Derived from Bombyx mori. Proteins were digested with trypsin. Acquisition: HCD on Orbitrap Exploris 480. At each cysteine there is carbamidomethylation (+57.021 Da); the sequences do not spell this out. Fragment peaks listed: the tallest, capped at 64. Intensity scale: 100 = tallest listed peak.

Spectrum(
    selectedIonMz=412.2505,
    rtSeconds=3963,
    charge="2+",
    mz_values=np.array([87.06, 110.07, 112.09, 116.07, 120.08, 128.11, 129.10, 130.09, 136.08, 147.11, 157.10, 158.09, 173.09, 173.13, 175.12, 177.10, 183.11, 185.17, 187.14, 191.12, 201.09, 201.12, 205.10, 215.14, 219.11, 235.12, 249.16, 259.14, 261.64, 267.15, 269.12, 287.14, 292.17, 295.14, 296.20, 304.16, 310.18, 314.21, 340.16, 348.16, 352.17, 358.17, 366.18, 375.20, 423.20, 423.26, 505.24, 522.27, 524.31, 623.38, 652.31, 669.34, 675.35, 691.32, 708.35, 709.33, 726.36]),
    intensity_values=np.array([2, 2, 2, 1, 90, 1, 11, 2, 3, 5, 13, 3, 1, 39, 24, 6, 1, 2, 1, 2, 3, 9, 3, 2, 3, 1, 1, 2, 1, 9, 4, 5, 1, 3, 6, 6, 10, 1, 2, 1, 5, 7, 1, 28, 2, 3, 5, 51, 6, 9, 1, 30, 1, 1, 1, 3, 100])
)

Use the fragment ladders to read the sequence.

Precursor m/z = 412.2505, charge = 2+, neutral mass = 822.486 Da.

Stepping through the y ions from the C-terminus, beginning from water plus a proton (19.018):
y1 147.11: +128.09 = K
y2 310.18: +163.07 = Y
y3 423.26: +113.08 = L/I
y4 524.31: +101.05 = T
y5 623.38: +99.07 = V
Subtracting the last y ion from MH+: 200.11 = maybe L/I + S, or T + V; order not shown

Sequence with mass gaps: <gap 200.11>VTLYK. I and L are not distinguished.

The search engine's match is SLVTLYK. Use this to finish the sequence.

200.11 = SL (calculated 200.116)
Whole peptide: calculated 822.485 Da, measured 822.486.

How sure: 98%
Ion assignments:
y1-H2O 129.10
y1-NH3 130.09
imm. Y 136.08
y1 147.11
a2 173.13
b2-H2O 183.11
b2 201.12
y2-H2O 292.17
y2 310.18
y3 423.26
y4 524.31
y5 623.38
Another precursor seems to contribute: VGFFAER [z=2] - b2 157.10, y1 175.12, b3 304.16, y3 375.20, y4 522.27, y5 669.34, y6 726.36